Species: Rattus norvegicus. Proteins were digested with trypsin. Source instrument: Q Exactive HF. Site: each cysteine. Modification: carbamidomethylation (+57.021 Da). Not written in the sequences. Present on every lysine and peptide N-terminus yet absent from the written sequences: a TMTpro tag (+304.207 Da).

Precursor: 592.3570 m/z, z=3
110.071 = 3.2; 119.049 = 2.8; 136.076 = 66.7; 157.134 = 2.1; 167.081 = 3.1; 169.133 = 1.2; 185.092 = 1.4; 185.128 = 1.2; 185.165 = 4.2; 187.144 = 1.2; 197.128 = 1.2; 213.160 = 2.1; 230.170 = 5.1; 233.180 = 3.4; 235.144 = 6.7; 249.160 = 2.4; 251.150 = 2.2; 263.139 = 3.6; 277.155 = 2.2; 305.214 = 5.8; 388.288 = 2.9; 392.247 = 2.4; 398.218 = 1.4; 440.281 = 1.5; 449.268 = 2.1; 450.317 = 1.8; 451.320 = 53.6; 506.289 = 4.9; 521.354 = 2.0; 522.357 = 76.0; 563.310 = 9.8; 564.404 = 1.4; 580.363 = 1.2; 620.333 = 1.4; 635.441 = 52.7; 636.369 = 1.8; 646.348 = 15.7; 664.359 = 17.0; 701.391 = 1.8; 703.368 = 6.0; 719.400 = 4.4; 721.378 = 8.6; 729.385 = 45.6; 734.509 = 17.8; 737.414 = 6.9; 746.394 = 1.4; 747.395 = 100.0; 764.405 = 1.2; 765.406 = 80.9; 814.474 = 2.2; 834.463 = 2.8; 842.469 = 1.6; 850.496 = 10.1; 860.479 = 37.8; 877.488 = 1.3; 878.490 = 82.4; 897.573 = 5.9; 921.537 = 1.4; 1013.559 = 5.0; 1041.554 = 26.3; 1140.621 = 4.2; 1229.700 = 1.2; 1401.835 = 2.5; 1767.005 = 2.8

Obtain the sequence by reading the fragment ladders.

Charge 3+ and m/z 592.3570 put the neutral mass of the precursor at 1774.049 Da.

From a start of water plus a proton (19.018), the y ions read from the C-terminal end:
y1 451.320: +432.302 = K(+304.21)
y2 522.357: +71.037 = A
y3 635.441: +113.084 = L/I
y4 734.509: +99.068 = V
y5 897.573: +163.064 = Y
Spacing between the final y ion and MH+: 877.48 = a stretch that the mass alone does not identify

The b-ion series, read from the N-terminus, with a start of 1.007 (one proton):
b1 392.247: +391.240 = S with the terminal +304.21
b2 449.268: +57.021 = G
b3 506.289: +57.021 = G
b4 563.310: +57.021 = G
b5 664.359: +101.049 = T
b6 765.406: +101.047 = T
b7 878.490: +113.084 = L/I
b8 1041.554: +163.064 = Y
b9 1140.621: +99.067 = V
The last b ion falls 616.42 short of MH+ minus water, which corresponds to a stretch that the mass alone does not identify

SGGGTTLYVLAK is the matched peptide, and its calculated mass is 1774.049 Da. Caveat: nothing in these steps tells L from I.

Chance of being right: 99%
Labelled peaks:
136.076	Y immonium
157.134	LA-CO internal
185.128	LA internal
185.165	VL-CO internal
213.160	VL internal
235.144	YV-CO internal
249.160	LY-CO internal
263.139	YV internal
277.155	LY internal
305.214	intact tag
392.247	b1
449.268	b2
451.320	y1
506.289	b3
522.357	y2
563.310	b4
635.441	y3
646.348	b5-H2O
664.359	b5
734.509	y4
737.414	a6
747.395	b6-H2O
765.406	b6
850.496	a7
860.479	b7-H2O
878.490	b7
897.573	y5
1013.559	a8
1041.554	b8
1140.621	b9